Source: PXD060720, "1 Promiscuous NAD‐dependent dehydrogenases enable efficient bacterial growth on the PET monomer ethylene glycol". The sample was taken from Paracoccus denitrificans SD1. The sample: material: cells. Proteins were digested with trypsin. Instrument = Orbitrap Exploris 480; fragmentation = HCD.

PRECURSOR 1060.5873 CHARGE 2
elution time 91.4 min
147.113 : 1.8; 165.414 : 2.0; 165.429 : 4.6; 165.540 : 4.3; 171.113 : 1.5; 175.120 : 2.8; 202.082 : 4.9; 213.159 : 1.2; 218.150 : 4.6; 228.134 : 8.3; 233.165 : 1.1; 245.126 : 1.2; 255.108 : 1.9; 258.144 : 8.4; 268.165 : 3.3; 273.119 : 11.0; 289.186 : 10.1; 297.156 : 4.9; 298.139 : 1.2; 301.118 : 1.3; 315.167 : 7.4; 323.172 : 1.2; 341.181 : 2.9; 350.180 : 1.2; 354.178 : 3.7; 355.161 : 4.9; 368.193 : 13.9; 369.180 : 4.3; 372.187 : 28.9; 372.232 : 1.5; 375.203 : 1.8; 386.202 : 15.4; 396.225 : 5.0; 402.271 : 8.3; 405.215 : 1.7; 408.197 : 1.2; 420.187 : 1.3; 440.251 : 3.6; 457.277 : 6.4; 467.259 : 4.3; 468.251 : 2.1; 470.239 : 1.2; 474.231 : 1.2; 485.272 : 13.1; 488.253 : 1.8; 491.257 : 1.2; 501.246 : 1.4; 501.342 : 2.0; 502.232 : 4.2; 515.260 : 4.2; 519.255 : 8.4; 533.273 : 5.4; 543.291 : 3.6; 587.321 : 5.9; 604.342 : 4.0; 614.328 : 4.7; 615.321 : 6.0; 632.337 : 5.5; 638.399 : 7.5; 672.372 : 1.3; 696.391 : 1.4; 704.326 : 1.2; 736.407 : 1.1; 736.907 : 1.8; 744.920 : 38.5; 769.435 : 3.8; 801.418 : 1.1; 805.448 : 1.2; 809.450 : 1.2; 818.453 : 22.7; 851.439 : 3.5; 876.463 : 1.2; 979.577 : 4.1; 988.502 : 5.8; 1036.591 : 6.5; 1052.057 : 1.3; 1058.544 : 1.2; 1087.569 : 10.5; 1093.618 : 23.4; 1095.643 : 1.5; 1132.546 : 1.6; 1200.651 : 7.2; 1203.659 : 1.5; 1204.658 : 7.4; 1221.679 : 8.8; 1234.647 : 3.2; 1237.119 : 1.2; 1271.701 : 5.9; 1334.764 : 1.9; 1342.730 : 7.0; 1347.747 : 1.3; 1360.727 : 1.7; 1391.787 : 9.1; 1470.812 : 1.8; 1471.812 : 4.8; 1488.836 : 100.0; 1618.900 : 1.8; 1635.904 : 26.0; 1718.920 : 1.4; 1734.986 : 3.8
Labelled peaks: y1 147.113, int AV 171.113, int NS 202.082, int VI 213.159, y2 218.150, b2 228.134, int FP 245.126, int NSA-H2O 255.108, int SAV 258.144, int PGL 268.165, int NSA 273.119, y3 289.186, b3-H2O 297.156, b3-NH3 298.139, b3 315.167, b4-H2O 368.193, b4-NH3 369.180, int NSAV 372.187, b4 386.202, int PGLQ 396.225, y4 402.271, int SAVF 405.215, a5 457.277, b5-H2O 467.259, b5-NH3 468.251, b5 485.272, y5 501.342, a6 604.342, b6-H2O 614.328, b6-NH3 615.321, b6 632.337, y6 638.399, y14++ 696.391, y15-NH3++ 736.407, y15-NH3++ isotope 736.907, y15++ 744.920, y7 769.435, b16-H2O++ 801.418, y16++ 818.453, b17-NH3++ 851.439, y9 979.577, y10 1036.591, y11 1093.618, y12-NH3 1204.658, y12 1221.679, y13 1334.764, y14 1391.787, y15-NH3 1471.812, y15 1488.836, y16 1635.904, b17 1718.920, y17 1734.986
Proposed peptides:
1. INSAVFPGLQGGPLMHVIAAK (confidence 0.99)
Modified residues: none | Theoretical neutral mass: 2119.1612 Da | Mass error: -0.6 ppm | Cleavages seen: 18 of 20 | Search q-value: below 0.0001 | Source protein: Serine hydroxymethyltransferase (glyA, A1B0I7) | Protein positions: 254-274 | Residues the ladder does not order: I1-N2, P13-L14